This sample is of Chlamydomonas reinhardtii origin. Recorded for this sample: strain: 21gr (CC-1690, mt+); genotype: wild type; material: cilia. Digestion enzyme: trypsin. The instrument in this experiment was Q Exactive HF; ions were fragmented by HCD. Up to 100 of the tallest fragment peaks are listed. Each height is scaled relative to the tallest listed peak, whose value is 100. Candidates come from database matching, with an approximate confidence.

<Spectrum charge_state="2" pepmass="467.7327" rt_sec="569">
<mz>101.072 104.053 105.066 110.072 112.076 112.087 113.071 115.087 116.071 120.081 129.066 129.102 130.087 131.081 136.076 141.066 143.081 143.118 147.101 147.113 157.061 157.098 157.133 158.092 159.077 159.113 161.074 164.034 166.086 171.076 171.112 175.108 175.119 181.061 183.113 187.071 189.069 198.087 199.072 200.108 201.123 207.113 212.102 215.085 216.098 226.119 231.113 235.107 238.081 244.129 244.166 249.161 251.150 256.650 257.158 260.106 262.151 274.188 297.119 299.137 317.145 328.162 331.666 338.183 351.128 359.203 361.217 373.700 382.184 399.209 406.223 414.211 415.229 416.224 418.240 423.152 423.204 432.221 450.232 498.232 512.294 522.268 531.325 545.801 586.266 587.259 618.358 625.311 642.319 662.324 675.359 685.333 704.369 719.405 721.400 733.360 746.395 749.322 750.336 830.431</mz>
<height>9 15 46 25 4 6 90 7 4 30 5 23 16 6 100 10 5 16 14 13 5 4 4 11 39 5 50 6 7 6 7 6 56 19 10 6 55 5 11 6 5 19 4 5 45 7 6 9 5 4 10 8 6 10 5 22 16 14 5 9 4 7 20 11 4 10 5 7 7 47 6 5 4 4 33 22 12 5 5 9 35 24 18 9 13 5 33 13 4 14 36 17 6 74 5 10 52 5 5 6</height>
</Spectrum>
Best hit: GMAYLHSR
Certainty: confident
PTMs: none
Elemental formula: C40H63N13O11S
Calculated mass: 933.4491 Da
Error: +1.9 ppm
Share of listed intensity explained: 36%
Bonds covered: 6 of 7
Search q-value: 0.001
Observed mass: 933.451 Da
Assignments:
- 104.053: immonium M
- 110.072: immonium H
- 112.087: immonium R-NH3
- 136.076: immonium Y
- 158.092: y1-NH3
- 161.074: a2
- 175.119: y1
- 189.069: b2
- 256.650: y4 2+
- 260.106: b3
- 262.151: y2
- 338.183: y5 2+
- 373.700: y6 2+
- 382.184: y3-NH3
- 399.209: y3
- 414.211: int YLH
- 512.294: y4
- 675.359: y5
- 746.395: y6
Likely co-fragmented peptide: SQTSLGSVR, charge 2, m/z 467.75; its peaks: b2 216.098, y2 274.188, b3 317.145, y3 361.217, y4 418.240, y5 531.325, y6 618.358, y7 719.405